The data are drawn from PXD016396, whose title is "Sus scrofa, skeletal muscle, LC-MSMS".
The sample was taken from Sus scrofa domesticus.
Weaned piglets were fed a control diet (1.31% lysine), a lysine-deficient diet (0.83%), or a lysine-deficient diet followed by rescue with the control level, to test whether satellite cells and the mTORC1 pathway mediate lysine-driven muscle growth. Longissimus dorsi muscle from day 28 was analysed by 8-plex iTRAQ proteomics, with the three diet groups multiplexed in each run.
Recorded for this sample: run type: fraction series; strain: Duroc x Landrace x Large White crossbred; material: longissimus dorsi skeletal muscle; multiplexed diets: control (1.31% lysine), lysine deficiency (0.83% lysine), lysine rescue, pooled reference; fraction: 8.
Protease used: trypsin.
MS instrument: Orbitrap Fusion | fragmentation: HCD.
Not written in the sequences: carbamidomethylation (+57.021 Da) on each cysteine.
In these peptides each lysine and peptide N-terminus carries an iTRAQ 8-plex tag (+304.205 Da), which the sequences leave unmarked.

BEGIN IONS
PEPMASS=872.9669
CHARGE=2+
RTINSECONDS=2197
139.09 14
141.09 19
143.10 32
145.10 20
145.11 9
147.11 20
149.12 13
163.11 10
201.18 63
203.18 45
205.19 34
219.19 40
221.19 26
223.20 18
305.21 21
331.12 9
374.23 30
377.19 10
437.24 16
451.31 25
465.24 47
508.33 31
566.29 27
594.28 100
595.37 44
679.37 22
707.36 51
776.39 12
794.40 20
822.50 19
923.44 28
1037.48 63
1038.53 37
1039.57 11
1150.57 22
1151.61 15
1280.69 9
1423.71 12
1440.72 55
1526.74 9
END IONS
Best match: CEISENISGK, probability 99%
Formula: C59[13C]14H125N19[15N]2O25S; Backbone bonds with an ion: 9 of 9
Ions assigned: 451.31 is y1, 508.33 is y2, 595.37 is y3, 822.50 is y5, 1280.69 is y9, 465.24 is b1, 594.28 is b2, 707.36 is b3, 794.40 is b4, 923.44 is b5, 1037.48 is b6, 1150.57 is b7, 776.39 is b4-H2O, 437.24 is a1, 566.29 is a2, 679.37 is a3, 331.12 is int. SEN